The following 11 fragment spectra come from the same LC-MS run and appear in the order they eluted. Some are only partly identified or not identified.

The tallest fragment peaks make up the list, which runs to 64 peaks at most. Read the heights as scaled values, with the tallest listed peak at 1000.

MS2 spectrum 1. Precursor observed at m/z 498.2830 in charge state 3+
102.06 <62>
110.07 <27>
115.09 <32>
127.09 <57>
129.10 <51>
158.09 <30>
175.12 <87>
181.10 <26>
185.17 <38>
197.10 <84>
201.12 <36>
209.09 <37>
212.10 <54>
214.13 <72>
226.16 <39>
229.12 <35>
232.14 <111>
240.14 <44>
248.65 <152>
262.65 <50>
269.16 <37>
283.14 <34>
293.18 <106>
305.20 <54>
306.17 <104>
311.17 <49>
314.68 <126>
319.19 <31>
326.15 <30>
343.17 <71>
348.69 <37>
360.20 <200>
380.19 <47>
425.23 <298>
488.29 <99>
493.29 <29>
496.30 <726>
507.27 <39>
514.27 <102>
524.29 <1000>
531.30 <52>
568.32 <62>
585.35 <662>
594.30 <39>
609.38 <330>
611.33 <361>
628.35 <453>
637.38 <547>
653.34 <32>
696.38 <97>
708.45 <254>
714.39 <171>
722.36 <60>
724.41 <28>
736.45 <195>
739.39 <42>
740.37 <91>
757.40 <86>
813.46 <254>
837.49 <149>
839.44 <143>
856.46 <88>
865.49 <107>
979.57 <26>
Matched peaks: 175.12 -> y1 +R; 232.14 -> y2 +G; 360.20 -> y3 +Q; 531.30 -> y4 +K[+43.0058]; 628.35 -> y5 +P; 314.68 -> y5++; 757.40 -> y6 +E; 856.46 -> y7 +V; 214.13 -> b2 +GR; 425.23 -> b4 +PN; 524.29 -> b5 +V; 262.65 -> b5++; 637.38 -> b6 +I; 319.19 -> b6++; 736.45 -> b7 +V; 865.49 -> b8 +E; 158.09 -> y1-NH3; 343.17 -> y3-NH3; 514.27 -> y4-NH3; 611.33 -> y5-NH3; 306.17 -> y5-NH3++; 739.39 -> y6-H2O; 740.37 -> y6-NH3; 839.44 -> y7-NH3; 197.10 -> b2-NH3; 507.27 -> b5-NH3; 496.30 -> a5; 609.38 -> a6; 708.45 -> a7; 837.49 -> a8; 201.12 -> VE-CO internal; 212.10 -> PN internal; 229.12 -> VE internal; 269.16 -> PK[+43.0058] internal; 311.17 -> PNV internal; 102.06 -> imm E
First choice: GRPNVIVEPK[+43.0058]QGR
Posterior probability: 90%
PTMs: carbamylation on K10; Monoisotopic mass: 1491.8270 Da; Taxon: Scylla paramamosain

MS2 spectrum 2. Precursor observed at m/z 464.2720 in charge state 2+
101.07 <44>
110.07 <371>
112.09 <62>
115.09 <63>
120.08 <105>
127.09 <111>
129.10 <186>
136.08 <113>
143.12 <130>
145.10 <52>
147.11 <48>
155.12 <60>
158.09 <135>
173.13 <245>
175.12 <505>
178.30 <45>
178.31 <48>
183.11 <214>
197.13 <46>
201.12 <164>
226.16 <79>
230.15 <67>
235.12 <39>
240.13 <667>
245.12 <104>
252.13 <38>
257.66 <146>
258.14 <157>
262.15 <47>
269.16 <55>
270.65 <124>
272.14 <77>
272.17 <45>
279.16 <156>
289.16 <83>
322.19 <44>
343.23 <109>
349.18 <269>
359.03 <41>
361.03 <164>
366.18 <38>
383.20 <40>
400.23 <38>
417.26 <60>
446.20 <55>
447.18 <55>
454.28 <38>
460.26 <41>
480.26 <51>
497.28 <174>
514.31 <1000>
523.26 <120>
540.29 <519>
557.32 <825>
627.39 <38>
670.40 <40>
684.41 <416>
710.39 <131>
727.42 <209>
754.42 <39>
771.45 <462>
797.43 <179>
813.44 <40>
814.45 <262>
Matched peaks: 175.12 -> y1 +R; 289.16 -> y2 +N; 460.26 -> y3 +K[+43.0058]; 557.32 -> y4 +P; 279.16 -> y4++; 670.40 -> y5 +L; 727.42 -> y6 +G; 814.45 -> y7 +S; 201.12 -> b2 +LS; 258.14 -> b3 +G; 158.09 -> y1-NH3; 272.14 -> y2-NH3; 540.29 -> y4-NH3; 270.65 -> y4-NH3++; 710.39 -> y6-NH3; 797.43 -> y7-NH3; 183.11 -> b2-H2O; 240.13 -> b3-H2O; 173.13 -> a2; 230.15 -> a3; 269.16 -> PK[+43.0058] internal; 383.20 -> PK[+43.0058]N internal; 112.09 -> imm R-NH3
First choice: LSGLPK[+43.0058]NR
Posterior probability: 85%
Could also be: something unlisted (15%)
PTMs: carbamylation on K6; Monoisotopic mass: 926.5298 Da

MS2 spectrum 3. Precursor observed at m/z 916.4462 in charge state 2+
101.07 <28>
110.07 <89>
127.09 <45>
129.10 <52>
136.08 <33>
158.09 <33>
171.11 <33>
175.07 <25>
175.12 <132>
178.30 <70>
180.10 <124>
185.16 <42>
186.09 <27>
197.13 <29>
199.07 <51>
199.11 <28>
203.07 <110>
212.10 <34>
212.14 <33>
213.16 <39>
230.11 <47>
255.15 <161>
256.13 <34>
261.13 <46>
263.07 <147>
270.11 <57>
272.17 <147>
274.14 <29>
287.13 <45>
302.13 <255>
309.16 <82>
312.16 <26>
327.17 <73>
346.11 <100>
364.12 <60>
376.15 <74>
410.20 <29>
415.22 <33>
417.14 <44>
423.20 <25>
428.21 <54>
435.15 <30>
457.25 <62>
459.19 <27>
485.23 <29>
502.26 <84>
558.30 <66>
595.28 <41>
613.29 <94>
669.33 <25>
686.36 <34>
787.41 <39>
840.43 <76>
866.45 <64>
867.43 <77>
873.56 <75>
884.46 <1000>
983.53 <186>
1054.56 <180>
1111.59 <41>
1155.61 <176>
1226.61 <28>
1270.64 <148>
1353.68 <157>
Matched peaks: 175.12 -> y1 +R; 272.17 -> y2 +P; 457.25 -> y4 +GQ; 558.30 -> y5 +T; 686.36 -> y6 +Q; 787.41 -> y7 +T; 884.46 -> y8 +P; 983.53 -> y9 +V; 1054.56 -> y10 +A; 1155.61 -> y11 +T; 1270.64 -> y12 +D; 203.07 -> b2 +SD; 302.13 -> b3 +V; 415.22 -> b4 +I; 158.09 -> y1-NH3; 255.15 -> y2-NH3; 669.33 -> y6-NH3; 866.45 -> y8-H2O; 867.43 -> y8-NH3; 1353.68 -> y13-CH4SO; 175.07 -> a2; 274.14 -> a3; 171.11 -> AV internal; 185.16 -> VI-CO internal; 186.09 -> GQ internal; 197.13 -> VP internal; 199.11 -> PT internal; 212.10 -> TQ-H2O internal; 213.16 -> VI internal; 230.11 -> TQ internal; 261.13 -> IM[+15.9949] internal; 263.07 -> M[+15.9949]D internal; 287.13 -> QTG internal; 309.16 -> PTQ-H2O internal; 327.17 -> PTQ internal; 346.11 -> M[+15.9949]DT-H2O internal; 364.12 -> M[+15.9949]DT internal; 376.15 -> IM[+15.9949]D internal; 428.21 -> PTQT internal; 435.15 -> M[+15.9949]DTA internal; 485.23 -> PTQTG internal; 613.29 -> PTQTGQ internal; 101.07 -> imm Q
First choice: SDVIM[+15.9949]DTAVPTQTGQPR
Posterior probability: 99%
PTMs: oxidation on M5; Monoisotopic mass: 1830.8782 Da; Taxon: Scylla paramamosain; Termini: one end was not made by the enzyme

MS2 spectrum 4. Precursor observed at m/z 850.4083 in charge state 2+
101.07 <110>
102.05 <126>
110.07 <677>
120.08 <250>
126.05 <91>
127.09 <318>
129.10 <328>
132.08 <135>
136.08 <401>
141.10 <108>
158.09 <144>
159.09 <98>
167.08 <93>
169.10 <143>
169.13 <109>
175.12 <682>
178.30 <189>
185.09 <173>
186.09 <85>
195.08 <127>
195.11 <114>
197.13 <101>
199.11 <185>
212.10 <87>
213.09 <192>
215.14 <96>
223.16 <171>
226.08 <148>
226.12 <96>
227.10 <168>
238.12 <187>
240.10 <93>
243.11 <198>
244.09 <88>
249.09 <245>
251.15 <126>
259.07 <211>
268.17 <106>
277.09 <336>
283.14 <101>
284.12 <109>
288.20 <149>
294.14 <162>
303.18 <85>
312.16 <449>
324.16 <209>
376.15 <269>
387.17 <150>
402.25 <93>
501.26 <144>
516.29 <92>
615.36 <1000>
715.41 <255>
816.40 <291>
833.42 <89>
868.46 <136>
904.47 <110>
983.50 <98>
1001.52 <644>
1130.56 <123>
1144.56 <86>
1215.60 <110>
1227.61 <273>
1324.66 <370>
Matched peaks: 175.12 -> y1 +R; 288.20 -> y2 +L; 715.41 -> y6; 1144.56 -> y10; 1215.60 -> y11 +A; 243.11 -> b2 +NQ; 158.09 -> y1-NH3; 226.08 -> b2-NH3; 101.07 -> imm Q; 102.05 -> imm E
First choice: NQLEAENADLANELR
Posterior probability: 55%
Could also be: something unlisted (45%)

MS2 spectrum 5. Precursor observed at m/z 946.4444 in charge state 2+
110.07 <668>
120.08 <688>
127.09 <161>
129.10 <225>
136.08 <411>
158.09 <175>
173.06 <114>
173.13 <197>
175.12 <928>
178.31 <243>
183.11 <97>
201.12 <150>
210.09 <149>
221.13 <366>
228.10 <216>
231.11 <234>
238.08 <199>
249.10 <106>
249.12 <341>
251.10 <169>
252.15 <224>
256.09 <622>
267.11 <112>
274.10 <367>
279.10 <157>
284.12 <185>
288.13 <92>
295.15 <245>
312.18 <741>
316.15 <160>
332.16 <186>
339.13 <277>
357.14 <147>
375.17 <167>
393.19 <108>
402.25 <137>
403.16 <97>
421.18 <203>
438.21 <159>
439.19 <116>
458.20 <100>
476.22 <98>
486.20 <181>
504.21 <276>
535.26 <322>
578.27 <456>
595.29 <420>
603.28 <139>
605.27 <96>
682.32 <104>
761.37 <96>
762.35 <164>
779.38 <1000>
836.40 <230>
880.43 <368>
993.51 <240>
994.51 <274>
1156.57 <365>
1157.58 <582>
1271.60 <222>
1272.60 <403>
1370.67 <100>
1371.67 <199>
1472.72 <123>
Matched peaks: 175.12 -> y1 +R; 312.18 -> y2 +H; 595.29 -> y5 +PGE; 682.32 -> y6 +S; 779.38 -> y7 +P; 880.43 -> y8 +T; 993.51 -> y9 +L; 1156.57 -> y10 +Y; 1271.60 -> y11 +D; 1370.67 -> y12 +V; 173.06 -> b2 +N[+0.9840]G; 274.10 -> b3 +T; 158.09 -> y1-NH3; 295.15 -> y2-NH3; 578.27 -> y5-NH3; 761.37 -> y7-H2O; 762.35 -> y7-NH3; 256.09 -> b3-H2O; 403.16 -> b4-H2O; 504.21 -> b5-H2O; 603.28 -> b6-H2O; 173.13 -> TV-CO internal; 183.11 -> TV-H2O internal; 201.12 -> TV internal; 221.13 -> TF-CO internal; 231.11 -> TF-H2O internal; 249.10 -> EH-H2O internal; 249.12 -> TF internal; 251.10 -> DY-CO internal; 267.11 -> EH internal; 279.10 -> DY internal; 284.12 -> PGE internal; 316.15 -> TVD internal; 421.18 -> PGEH internal; 605.27 -> PSPGEH internal; 110.07 -> imm H; 120.08 -> imm F; 136.08 -> imm Y; 994.51 -> y9 isotope
First choice: N[+0.9840]GTFTVDYLTPSPGEHR
Posterior probability: 90%
PTMs: deamidation on N1; Monoisotopic mass: 1890.8748 Da; Taxon: Scylla paramamosain

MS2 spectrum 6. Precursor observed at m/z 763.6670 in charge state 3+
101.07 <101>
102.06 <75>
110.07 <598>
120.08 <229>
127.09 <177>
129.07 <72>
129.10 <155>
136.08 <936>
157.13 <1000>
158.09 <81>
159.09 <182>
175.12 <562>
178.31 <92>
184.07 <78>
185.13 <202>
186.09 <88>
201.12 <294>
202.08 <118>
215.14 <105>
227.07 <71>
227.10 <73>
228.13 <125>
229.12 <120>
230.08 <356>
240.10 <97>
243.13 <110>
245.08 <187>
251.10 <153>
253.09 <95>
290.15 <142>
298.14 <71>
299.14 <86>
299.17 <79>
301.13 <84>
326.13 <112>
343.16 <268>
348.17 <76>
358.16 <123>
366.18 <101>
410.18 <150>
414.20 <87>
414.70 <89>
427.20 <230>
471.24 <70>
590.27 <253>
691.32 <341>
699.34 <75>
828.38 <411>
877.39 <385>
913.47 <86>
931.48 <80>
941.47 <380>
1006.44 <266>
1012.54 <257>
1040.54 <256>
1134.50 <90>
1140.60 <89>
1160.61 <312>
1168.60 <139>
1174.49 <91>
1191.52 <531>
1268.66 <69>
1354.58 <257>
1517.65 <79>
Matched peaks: 175.12 -> y1 +R; 290.15 -> y2 +D; 427.20 -> y3 +H; 590.27 -> y4 +Y; 691.32 -> y5 +T; 877.39 -> y6 +W; 1006.44 -> y7 +E; 1134.50 -> y8 +Q; 1191.52 -> y9 +G; 1354.58 -> y10 +Y; 1517.65 -> y11 +Y; 185.13 -> b2 +AI; 299.17 -> b3 +N; 414.20 -> b4 +D; 158.09 -> y1-NH3; 410.18 -> y3-NH3; 1174.49 -> y9-NH3; 157.13 -> a2; 186.09 -> GQ internal; 201.12 -> DL-CO internal; 202.08 -> ND-CO internal; 215.14 -> LE-CO internal; 227.07 -> ED-H2O internal; 228.13 -> IN internal; 229.12 -> DL internal; 230.08 -> ND internal; 243.13 -> LE internal; 245.08 -> ED internal; 253.09 -> HD internal; 301.13 -> YH internal; 343.16 -> IND internal; 358.16 -> DLE internal; 101.07 -> imm Q; 102.06 -> imm E; 110.07 -> imm H; 136.08 -> imm Y; 159.09 -> imm W
First choice: AINDLEDYYGQEWTYHDR selected as M+1
Posterior probability: 99%
PTMs: none; Monoisotopic mass: 2286.9818 Da; Taxon: Scylla paramamosain

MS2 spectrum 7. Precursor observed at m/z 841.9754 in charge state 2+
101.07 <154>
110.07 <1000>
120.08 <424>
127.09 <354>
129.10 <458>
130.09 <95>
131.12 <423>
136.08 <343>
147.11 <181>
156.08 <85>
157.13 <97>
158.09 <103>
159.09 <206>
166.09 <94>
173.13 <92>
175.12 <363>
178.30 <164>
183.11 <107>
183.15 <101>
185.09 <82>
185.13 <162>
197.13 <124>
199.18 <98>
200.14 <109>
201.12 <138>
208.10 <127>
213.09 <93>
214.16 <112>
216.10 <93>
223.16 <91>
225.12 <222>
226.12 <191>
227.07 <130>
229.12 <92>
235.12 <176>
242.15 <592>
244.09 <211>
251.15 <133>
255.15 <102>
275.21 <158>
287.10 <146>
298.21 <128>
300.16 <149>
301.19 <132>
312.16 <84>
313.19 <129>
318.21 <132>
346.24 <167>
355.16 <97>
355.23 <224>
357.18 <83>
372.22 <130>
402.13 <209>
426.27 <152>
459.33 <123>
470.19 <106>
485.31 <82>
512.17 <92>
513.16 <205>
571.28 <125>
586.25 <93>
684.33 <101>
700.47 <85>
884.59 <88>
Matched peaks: no ion series assigned
First choice: none found

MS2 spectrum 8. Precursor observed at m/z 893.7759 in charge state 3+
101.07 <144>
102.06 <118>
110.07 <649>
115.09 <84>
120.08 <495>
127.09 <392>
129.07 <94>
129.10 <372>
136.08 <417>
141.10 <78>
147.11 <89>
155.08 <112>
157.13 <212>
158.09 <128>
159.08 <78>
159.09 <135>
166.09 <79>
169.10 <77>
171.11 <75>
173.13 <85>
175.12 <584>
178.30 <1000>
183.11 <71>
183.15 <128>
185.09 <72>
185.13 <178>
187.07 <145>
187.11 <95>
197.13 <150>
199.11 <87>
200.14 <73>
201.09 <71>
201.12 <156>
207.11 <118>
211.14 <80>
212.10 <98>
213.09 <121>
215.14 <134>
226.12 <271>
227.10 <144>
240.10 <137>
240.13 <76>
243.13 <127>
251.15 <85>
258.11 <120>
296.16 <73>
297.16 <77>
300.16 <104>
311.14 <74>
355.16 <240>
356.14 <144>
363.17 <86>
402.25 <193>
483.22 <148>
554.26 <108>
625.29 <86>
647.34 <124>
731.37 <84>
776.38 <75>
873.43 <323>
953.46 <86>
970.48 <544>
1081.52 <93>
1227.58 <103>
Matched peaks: 175.12 -> y1 +R; 647.34 -> y5; 776.38 -> y6 +E; 873.43 -> y7 +P; 970.48 -> y8 +P; 1227.58 -> y10 +EQ; 185.13 -> b2 +AL; 158.09 -> y1-NH3; 953.46 -> y8-NH3; 1081.52 -> y9-NH3; 296.16 -> b3-H2O; 157.13 -> a2; 300.16 -> LEG internal; 355.16 -> PQE internal; 356.14 -> PEE internal; 483.22 -> PQEQ internal; 554.26 -> PQEQA internal; 625.29 -> PQEQAA internal; 101.07 -> imm Q; 102.06 -> imm E
First choice: ALEGELTPQEQAAIEQPPEELTER selected as M+1
Posterior probability: 90%
PTMs: none; Monoisotopic mass: 2677.3083 Da; Taxon: Scylla paramamosain

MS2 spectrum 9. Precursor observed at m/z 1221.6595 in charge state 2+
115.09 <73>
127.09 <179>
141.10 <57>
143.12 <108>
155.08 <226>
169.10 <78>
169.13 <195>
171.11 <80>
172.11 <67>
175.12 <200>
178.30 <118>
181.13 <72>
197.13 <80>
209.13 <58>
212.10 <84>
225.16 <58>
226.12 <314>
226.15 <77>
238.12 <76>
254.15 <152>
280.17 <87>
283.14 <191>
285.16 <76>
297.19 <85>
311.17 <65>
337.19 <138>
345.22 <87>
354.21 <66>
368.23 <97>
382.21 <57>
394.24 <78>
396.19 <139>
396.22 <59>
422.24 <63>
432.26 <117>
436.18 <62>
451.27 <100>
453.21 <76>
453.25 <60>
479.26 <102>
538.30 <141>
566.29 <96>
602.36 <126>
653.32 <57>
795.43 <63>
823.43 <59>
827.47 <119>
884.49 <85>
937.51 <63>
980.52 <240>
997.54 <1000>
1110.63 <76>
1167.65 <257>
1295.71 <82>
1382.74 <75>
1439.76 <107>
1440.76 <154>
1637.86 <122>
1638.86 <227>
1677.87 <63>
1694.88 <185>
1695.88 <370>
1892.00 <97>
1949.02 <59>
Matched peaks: 175.12 -> y1 +R; 345.22 -> y3 +GL; 432.26 -> y4 +S; 602.36 -> y6 +GL; 827.47 -> y8 +PQ; 884.49 -> y9 +G; 997.54 -> y10 +P[+15.9949]; 1110.63 -> y11 +L; 1167.65 -> y12 +G; 1295.71 -> y13 +Q; 1382.74 -> y14 +S; 1439.76 -> y15 +G; 1637.86 -> y17 +PT; 1694.88 -> y18 +G; 171.11 -> b2 +GL; 980.52 -> y10-NH3; 1677.87 -> y18-NH3; 1695.88 -> b20-NH3; 143.12 -> a2; 127.09 -> GP-CO internal; 141.10 -> PA-CO internal; 155.08 -> GP internal; 169.10 -> PA internal; 169.13 -> PV-CO internal; 197.13 -> PV internal; 226.12 -> PQ internal; 254.15 -> VGP internal; 283.14 -> GPQ internal; 311.17 -> GPVG internal; 396.19 -> P[+15.9949]GPQ internal; 396.22 -> PQGL internal; 422.24 -> PAGPV internal; 453.21 -> P[+15.9949]GPQG internal; 479.26 -> PAGPVG internal; 566.29 -> P[+15.9949]GPQGL internal; 1440.76 -> y15 isotope; 1638.86 -> y17 isotope
First choice: GLVGPAGPVGPTGSQGLP[+15.9949]GPQGLSGLR
Posterior probability: 75%
Could also be: something unlisted (25%)

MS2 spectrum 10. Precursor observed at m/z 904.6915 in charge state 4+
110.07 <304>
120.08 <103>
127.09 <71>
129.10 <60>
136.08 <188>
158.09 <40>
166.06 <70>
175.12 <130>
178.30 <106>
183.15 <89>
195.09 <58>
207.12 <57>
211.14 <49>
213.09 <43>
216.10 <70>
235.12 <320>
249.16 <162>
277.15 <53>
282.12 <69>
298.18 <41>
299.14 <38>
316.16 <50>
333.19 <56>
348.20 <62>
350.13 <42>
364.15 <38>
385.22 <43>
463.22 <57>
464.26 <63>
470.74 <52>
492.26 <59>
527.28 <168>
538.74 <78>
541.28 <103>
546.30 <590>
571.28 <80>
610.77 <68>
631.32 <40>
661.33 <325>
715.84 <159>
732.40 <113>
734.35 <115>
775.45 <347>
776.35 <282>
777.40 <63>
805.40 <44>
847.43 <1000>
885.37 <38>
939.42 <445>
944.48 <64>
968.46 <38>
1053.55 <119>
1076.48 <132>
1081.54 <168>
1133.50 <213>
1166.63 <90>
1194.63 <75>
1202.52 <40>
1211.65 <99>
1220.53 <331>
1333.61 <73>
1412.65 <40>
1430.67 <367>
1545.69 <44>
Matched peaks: no ion series assigned
First choice: no peptide assigned

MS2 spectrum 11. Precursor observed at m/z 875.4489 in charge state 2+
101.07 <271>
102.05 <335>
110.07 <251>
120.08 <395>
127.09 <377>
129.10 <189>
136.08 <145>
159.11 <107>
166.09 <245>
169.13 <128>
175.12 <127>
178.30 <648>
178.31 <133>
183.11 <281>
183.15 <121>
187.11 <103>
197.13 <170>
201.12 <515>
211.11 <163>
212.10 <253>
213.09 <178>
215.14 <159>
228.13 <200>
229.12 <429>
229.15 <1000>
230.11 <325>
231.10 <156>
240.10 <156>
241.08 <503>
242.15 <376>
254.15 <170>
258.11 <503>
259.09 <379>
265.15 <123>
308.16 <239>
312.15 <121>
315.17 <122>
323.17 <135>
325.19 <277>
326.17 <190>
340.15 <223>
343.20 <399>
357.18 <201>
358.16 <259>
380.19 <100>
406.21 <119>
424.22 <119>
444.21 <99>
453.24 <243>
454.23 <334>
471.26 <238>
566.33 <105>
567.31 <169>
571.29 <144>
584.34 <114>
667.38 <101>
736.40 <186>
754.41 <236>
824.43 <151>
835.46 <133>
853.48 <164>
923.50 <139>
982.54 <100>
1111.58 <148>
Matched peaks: 166.09 -> y1 +F; 265.15 -> y2 +V; 230.11 -> b2 +QT; 343.20 -> b3 +L; 471.26 -> b4 +Q; 584.34 -> b5 +L; 212.10 -> b2-H2O; 213.09 -> b2-NH3; 325.19 -> b3-H2O; 326.17 -> b3-NH3; 453.24 -> b4-H2O; 454.23 -> b4-NH3; 566.33 -> b5-H2O; 567.31 -> b5-NH3; 667.38 -> b6-H2O; 754.41 -> b7-H2O; 853.48 -> b8-H2O; 101.07 -> a1; 315.17 -> SVQ internal; 340.15 -> EVE-H2O internal; 357.18 -> VQE internal; 358.16 -> EVE internal; 444.21 -> SVQE internal; 102.05 -> imm E; 120.08 -> imm F
First choice: QTLQLTSVQEVEEVF
Posterior probability: 90%
PTMs: none; Monoisotopic mass: 1748.8832 Da; Termini: one end was not made by the enzyme

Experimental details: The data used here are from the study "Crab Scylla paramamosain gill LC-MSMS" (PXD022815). The sample was taken from Scylla paramamosain. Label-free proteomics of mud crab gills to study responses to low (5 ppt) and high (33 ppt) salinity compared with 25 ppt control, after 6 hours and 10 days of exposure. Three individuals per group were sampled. Gill proteins extracted with 8 M urea and sonication, cleaned up, separated by SDS-PAGE in five fractions, in-gel trypsin digestion, fractions pooled; C18 nanoLC with 194 min gradient on Orbitrap Fusion Lumos, DDA HCD; MaxQuant LFQ. Protein digestion was performed with trypsin. Note that the data were acquired on Orbitrap Fusion Lumos with HCD fragmentation.